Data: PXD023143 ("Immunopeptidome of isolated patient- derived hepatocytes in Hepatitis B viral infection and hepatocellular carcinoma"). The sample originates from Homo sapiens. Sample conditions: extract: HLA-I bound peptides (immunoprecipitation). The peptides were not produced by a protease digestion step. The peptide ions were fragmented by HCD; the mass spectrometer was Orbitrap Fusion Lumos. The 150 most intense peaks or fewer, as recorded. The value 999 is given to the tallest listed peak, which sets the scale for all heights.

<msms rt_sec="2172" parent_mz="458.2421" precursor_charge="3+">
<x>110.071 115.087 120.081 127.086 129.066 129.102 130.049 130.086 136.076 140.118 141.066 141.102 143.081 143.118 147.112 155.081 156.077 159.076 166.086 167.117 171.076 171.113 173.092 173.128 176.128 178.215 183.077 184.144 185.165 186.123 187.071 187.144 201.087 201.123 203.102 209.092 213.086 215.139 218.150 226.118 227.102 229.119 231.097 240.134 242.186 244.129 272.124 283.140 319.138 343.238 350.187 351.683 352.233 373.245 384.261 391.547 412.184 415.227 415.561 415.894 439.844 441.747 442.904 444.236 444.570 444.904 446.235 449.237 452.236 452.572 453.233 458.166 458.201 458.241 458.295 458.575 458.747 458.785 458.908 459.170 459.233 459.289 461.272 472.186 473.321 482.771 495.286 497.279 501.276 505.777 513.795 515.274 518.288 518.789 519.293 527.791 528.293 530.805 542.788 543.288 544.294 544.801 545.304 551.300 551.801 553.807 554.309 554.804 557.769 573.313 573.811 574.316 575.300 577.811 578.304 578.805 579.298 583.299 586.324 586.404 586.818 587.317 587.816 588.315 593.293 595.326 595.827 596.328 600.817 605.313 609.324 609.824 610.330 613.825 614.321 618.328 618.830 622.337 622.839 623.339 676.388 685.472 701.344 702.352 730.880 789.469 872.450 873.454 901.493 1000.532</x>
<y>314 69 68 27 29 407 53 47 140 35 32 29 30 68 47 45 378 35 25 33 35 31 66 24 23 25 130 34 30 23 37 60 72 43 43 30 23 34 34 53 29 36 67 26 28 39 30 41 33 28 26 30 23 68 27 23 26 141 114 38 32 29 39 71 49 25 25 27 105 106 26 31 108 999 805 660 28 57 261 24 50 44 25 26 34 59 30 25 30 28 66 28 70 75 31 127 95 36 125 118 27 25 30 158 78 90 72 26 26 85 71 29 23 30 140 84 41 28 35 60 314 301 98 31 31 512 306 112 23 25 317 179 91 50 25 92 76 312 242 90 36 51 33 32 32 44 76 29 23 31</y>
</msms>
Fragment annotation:
imm. H 110.071
internal-AA-CO 115.087
internal-AG 129.066
b1 130.049
imm. Y 136.076
internal-AA 143.081
internal-GL-CO 143.118
y1 156.077
internal-GL 171.113
a2 173.092
b2-H2O 183.077
b2 201.087
a3 244.129
b3 272.124
y2 319.138
y11+++ 391.547
y12+++ 415.227
y12+++ M+1 415.561
y12+++ M+2 415.894
b9++ 441.747
parent-H2O+++ 452.236
parent-H2O+++ M+1 452.572
parent+++ 458.241
parent+++ M+1 458.575
parent+++ M+2 458.908
b11-H2O++ 518.789
b11-H2O++ M+1 519.293
b11++ 527.791
b11++ M+1 528.293
y10-NH3++ 542.788
y10-NH3++ M+1 543.288
y10++ 551.300
y10++ M+1 551.801
y11-H2O++ 577.811
y11-NH3++ 578.304
y11-NH3++ M+1 578.805
y11++ 586.818
y11++ M+1 587.317
y11++ M+2 587.816
y11++ M+3 588.315
b12++ 609.324
b12++ M+1 609.824
b12++ M+2 610.330
y12-NH3++ 613.825
y12-NH3++ M+1 614.321
y12++ 622.337
y12++ M+1 622.839
y12++ M+2 623.339
Top hit: (ac)-SAAGARGLRATYH [very strong, 99%]
Precursor error: +2.7 ppm | From protein: Mitochondrial pyruvate carrier 2 (MPC2, O95563) | Protein positions: 2-14 | Taxon: Homo sapiens